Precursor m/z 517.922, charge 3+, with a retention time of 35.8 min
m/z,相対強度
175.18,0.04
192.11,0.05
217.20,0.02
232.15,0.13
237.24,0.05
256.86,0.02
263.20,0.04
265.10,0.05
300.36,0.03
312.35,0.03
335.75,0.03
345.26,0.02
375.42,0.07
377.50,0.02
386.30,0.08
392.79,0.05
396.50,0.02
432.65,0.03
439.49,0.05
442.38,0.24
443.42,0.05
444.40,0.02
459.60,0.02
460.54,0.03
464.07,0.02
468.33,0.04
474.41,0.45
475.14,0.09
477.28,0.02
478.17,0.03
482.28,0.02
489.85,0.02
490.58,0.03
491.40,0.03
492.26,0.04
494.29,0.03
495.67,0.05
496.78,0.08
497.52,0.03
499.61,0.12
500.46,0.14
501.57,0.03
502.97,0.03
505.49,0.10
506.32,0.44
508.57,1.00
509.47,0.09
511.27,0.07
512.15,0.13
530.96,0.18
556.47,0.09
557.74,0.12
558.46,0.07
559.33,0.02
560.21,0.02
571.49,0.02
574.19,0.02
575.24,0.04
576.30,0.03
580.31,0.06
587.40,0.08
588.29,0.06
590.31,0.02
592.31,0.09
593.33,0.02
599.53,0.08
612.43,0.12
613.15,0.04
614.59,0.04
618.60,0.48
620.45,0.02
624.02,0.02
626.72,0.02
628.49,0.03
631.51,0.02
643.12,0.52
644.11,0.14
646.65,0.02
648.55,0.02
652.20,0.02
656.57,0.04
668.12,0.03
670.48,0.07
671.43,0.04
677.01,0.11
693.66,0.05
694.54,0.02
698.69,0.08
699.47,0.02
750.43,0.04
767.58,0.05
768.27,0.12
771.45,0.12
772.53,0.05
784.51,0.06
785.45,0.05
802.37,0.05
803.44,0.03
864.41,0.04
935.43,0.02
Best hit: QAEYIYNASHSIR [very high, 99%]
Mods: none | Molecular formula: C68H102N20O22 | Calculated mass: 1550.7478 Da | Measured neutral mass: 1550.744 Da | Order taken from the database: Q1-A2, A8-I12
Matched peaks:
mz,ion
175.18,y1
474.41,y8(2+)
475.14,b4-NH3
492.26,b4
530.96,y9(2+)
587.40,b5-H2O
612.43,y10(2+)
670.48,y6
671.43,y6 M+1
677.01,y11(2+)
768.27,b6
784.51,y7

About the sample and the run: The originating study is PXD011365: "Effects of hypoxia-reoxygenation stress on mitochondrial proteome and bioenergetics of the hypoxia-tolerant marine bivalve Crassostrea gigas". The origin of the sample is Magallana gigas. The sample: material: gill mitochondria. Enzymatic digestion was performed using trypsin. MS2 fragmentation method: CID. The fragment scans are low resolution (about ±0.5 m/z).